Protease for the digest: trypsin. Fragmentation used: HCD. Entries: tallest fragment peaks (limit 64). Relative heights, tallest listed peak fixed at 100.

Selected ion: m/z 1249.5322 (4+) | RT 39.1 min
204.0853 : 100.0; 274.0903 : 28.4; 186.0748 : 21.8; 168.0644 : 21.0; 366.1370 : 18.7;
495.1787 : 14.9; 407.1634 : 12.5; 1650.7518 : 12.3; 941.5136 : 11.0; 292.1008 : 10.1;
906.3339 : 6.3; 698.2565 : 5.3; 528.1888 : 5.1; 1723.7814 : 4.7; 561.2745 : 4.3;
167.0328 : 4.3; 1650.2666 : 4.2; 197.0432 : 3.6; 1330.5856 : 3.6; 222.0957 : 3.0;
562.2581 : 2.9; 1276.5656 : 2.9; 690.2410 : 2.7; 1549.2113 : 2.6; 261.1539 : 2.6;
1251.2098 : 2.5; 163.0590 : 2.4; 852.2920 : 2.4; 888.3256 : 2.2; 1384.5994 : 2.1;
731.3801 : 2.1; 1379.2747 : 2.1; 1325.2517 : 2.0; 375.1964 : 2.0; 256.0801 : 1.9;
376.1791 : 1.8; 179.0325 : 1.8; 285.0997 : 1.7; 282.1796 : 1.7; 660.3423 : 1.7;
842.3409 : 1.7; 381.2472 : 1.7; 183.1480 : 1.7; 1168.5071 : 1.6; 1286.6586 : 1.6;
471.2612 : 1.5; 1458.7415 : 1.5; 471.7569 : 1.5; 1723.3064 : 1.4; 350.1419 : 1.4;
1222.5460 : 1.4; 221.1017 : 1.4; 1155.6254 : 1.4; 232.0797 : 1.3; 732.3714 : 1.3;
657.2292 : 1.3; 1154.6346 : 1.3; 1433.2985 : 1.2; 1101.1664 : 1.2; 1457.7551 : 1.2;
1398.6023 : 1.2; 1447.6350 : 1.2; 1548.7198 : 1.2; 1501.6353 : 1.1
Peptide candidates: unidentified